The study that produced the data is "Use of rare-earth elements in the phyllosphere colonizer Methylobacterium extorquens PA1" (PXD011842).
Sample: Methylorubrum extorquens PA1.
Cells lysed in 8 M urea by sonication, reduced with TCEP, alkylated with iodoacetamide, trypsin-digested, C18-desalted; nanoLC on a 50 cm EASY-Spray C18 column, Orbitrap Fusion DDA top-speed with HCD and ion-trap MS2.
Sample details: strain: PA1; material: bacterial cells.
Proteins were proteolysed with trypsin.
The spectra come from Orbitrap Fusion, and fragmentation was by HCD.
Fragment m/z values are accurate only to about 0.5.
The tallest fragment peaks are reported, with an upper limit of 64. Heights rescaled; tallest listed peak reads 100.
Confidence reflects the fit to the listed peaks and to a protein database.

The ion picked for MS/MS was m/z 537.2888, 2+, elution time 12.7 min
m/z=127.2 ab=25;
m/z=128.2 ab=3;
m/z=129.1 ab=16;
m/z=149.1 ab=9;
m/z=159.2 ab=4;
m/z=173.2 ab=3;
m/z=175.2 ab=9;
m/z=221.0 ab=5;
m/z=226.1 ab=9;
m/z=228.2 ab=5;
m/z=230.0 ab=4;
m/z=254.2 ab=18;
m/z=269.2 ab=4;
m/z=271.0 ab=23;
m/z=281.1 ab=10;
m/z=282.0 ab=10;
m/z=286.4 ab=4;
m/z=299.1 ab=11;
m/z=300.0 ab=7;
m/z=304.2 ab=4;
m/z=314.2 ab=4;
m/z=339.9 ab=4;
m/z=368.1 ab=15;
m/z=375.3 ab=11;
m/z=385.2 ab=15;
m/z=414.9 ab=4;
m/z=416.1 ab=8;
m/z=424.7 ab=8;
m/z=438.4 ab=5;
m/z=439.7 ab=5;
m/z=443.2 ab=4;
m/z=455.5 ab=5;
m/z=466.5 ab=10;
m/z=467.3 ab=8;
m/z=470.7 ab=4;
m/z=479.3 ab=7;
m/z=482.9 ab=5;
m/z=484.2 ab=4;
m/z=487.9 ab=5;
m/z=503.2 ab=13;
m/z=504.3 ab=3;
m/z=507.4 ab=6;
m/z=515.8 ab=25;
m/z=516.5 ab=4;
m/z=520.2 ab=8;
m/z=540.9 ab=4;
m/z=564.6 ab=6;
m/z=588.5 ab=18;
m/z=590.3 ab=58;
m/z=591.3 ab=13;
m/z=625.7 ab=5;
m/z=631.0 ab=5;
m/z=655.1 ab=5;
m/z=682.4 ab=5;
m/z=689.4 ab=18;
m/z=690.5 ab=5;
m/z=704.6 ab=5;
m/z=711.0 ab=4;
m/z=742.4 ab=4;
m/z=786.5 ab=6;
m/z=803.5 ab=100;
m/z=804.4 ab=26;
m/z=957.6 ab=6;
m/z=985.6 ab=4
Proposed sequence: VK[+43.0058]NVSQAER
Estimated confidence: moderate, 65%
Also possible: [+43.0058]-VKNVSQAER (very low, 25%)
Species: Methylorubrum extorquens | Measured neutral mass: 1072.563 Da
Marked peaks under the best match: 803.5 [y7], 590.3 [y5], 804.4 [y7 13C], 689.4 [y6], 254.2 [b2-NH3], 368.1 [b3-NH3], 385.2 [b3], 503.2 [y4], 591.3 [y5 13C], 375.3 [y3], 175.2 [y1], 467.3 [b4-NH3], 957.6 [y8-NH3], 690.5 [y6 13C], 487.9 [y8(2+)], 682.4 [b6-NH3], 484.2 [b4], 742.4 [a7], 304.2 [y2], 504.3 [y4 13C]